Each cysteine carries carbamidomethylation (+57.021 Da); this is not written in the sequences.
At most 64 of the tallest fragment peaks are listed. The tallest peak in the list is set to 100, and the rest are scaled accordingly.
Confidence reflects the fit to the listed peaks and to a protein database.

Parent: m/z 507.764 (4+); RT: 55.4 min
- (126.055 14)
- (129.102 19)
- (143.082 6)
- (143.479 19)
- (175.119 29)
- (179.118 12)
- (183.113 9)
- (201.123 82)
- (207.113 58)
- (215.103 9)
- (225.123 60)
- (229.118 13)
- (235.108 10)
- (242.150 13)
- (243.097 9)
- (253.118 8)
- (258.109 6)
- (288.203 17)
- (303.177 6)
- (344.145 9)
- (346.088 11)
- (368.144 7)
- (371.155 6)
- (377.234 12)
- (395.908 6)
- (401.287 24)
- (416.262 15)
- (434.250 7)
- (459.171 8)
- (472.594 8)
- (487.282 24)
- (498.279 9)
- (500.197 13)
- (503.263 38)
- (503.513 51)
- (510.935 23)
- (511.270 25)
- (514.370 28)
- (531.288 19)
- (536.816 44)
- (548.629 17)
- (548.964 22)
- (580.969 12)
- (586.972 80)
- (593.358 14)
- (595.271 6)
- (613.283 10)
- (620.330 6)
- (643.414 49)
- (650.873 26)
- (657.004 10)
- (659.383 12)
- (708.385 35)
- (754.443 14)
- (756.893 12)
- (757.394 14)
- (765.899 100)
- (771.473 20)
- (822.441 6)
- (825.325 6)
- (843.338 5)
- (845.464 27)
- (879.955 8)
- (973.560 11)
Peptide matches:
1. [Acetyl]-QVDLDDDIVKWKDIQR, 55%
Precursor neutral mass: 2027.027 Da
Peak identities:
- (126.055 14) [unknown]
- (129.102 19) [unknown]
- (143.082 6) [a1+]
- (143.479 19) [unknown]
- (175.119 29) [y1+]
- (179.118 12) [unknown]
- (183.113 9) [unknown]
- (201.123 82) [internal DL-CO]
- (207.113 58) [unknown]
- (215.103 9) [internal VD]
- (225.123 60) [unknown]
- (229.118 13) [internal DL]
- (235.108 10) [unknown]
- (242.150 13) [a2+]
- (243.097 9) [unknown]
- (253.118 8) [b2-NH3+]
- (258.109 6) [unknown]
- (288.203 17) [unknown]
- (303.177 6) [y2+]
- (344.145 9) [internal DLD]
- (346.088 11) [internal DDD]
- (368.144 7) [b3-NH3+]
- (371.155 6) [unknown]
- (377.234 12) [unknown]
- (395.908 6) [y9+++]
- (401.287 24) [unknown]
- (416.262 15) [y3+]
- (434.250 7) [y10+++]
- (459.171 8) [internal DLDD]
- (472.594 8) [y11+++]
- (487.282 24) [y7++]
- (498.279 9) [unknown]
- (500.197 13) [unknown]
- (503.263 38) [parent-H2O++++]
- (503.513 51) [parent-NH3++++]
- (510.935 23) [y12+++]
- (511.270 25) [y12+++ isotope]
- (514.370 28) [unknown]
- (531.288 19) [y4+]
- (536.816 44) [y8++]
- (548.629 17) [y13+++]
- (548.964 22) [y13+++ isotope]
- (580.969 12) [unknown]
- (586.972 80) [y14+++]
- (593.358 14) [y9++]
- (595.271 6) [b5-H2O+]
- (613.283 10) [b5+]
- (620.330 6) [unknown]
- (643.414 49) [unknown]
- (650.873 26) [y10++]
- (657.004 10) [unknown]
- (659.383 12) [y5+]
- (708.385 35) [y11++]
- (754.443 14) [unknown]
- (756.893 12) [y12-H2O++]
- (757.394 14) [y12-H2O++ isotope]
- (765.899 100) [y12++]
- (771.473 20) [unknown]
- (822.441 6) [y13++]
- (825.325 6) [b7-H2O+]
- (843.338 5) [b7+]
- (845.464 27) [y6+]
- (879.955 8) [y14++]
- (973.560 11) [y7+]

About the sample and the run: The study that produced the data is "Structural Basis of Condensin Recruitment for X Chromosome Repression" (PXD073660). Taxon: Caenorhabditis elegans. Recorded for this sample: treatment: BS3 cross-linking; dose: 0.5 mM BS3; extract: in-gel trypsin digest of cross-linked bands. Digest: trypsin. Run on Orbitrap Ascend.